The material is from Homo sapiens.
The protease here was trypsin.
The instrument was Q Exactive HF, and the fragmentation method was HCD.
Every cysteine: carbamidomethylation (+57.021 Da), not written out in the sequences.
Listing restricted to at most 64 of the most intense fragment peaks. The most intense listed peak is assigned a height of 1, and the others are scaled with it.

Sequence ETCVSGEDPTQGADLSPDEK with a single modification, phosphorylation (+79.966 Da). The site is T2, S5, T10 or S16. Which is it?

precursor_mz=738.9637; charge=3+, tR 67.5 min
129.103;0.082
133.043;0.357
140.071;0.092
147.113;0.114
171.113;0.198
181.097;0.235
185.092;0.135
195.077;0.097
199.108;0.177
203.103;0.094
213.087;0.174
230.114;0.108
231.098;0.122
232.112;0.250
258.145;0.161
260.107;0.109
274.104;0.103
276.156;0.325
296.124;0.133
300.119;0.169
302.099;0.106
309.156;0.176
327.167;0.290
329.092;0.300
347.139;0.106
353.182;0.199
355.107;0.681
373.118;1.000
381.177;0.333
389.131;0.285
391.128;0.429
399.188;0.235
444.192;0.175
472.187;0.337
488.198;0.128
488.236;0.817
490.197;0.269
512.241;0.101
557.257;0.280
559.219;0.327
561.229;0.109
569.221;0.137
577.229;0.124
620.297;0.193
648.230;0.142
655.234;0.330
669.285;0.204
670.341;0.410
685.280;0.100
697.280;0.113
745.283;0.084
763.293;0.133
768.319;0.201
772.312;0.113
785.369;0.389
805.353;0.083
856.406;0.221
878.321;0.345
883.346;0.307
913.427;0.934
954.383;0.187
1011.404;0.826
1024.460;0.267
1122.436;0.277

site: S16 | peptide: ETCVSGEDPTQGADLS[+79.9663]PDEK. S16 accounts for y5 at 655.234, y7 at 883.346 and y9 at 1011.404, which T10 cannot do. For y5 at 655.234, b8 at 878.321 and y9 at 1011.404, S16 gives a match and placement on S5 gives none. Ion(s) b3 at 391.128, b8 at 878.321 and y9 at 1011.404: match for S16, no match for T2.

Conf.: 0.99
Peaks accounted for: 129.10 is y1-H2O; 133.04 is immonium C(cam); 147.11 is y1; 171.11 is int. PT-CO; 181.10 is int. PT-H2O; 199.11 is int. PT; 203.10 is a2; 213.09 is b2-H2O; 230.11 is int. TQ; 231.10 is b2; 232.11 is int. CV-CO; 258.15 is y2-H2O; 260.11 is int. CV; 274.10 is int. SGE; 276.16 is y2; 302.10 is int. GED; 309.16 is int. PTQ-H2O; 327.17 is int. PTQ; 347.14 is int. CVS; 373.12 is b3-H2O; 389.13 is int. SGED; 391.13 is b3; 472.19 is b4-H2O; 488.24 is y4; 490.20 is b4; 557.26 is y5-H3PO4; 559.22 is b5-H2O; 561.23 is y10-H2O++; 577.23 is b5; 620.30 is y12-H3PO4++; 655.23 is y5; 669.29 is y12++; 670.34 is y6-H3PO4; 745.28 is b7-H2O; 763.29 is b7; 768.32 is y6; 785.37 is y7-H3PO4; 856.41 is y8-H3PO4; 878.32 is b8; 883.35 is y7; 913.43 is y9-H3PO4; 954.38 is y8; 1011.40 is y9; 1122.44 is y10-NH3